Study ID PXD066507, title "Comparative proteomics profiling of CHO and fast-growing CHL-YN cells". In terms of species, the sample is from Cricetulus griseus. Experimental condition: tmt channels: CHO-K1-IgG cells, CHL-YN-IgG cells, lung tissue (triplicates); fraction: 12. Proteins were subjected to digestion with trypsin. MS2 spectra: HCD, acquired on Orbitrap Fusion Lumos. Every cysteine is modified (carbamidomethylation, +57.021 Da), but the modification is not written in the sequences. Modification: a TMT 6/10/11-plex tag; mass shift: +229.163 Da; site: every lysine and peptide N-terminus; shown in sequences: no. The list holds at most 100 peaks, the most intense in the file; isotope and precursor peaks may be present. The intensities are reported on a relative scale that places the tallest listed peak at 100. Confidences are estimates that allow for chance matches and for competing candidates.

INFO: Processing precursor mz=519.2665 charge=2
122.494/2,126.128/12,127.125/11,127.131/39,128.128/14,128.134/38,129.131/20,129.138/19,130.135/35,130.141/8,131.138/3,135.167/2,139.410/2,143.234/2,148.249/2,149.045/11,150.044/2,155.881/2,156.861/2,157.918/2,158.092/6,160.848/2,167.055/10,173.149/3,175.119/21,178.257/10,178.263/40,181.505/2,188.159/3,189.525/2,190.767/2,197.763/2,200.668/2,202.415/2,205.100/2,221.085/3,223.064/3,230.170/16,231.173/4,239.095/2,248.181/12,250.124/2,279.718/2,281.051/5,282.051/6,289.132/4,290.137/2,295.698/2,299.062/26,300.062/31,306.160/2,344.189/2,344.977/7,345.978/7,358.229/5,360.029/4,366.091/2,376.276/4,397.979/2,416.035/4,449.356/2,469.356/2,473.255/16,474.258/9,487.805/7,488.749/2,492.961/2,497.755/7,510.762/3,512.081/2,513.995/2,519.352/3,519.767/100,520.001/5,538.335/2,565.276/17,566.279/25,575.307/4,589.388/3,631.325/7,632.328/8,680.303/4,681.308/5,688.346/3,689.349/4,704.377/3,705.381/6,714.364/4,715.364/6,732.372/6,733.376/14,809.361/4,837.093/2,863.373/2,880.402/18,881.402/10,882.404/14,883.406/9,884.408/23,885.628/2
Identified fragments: tag reporter 126.128; tag reporter 127.125; tag reporter 127.131; tag reporter 128.128; tag reporter 128.134; tag reporter 129.131; tag reporter 129.138; tag reporter 130.135; tag reporter 130.141; tag reporter 131.138; y1-NH3 158.092; y1 175.119; whole tag 230.170; whole tag isotope 231.173; y2-NH3 289.132; y2 306.160; b1 358.229; b2 473.255; b2 isotope 474.258; y5 565.276; b4 631.325; y6 680.303; a5 704.377; b5-H2O 714.364; b5 732.372
Call: QDTGTMR (probable, 95%)
Theoretical neutral mass: 1036.5174 Da
Error: +1.0 ppm
Share of listed intensity explained: 37%
Cleavages seen: 5 of 6
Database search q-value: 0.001
Precursor neutral mass: 1036.518 Da
Residues the ladder does not order: T3-G4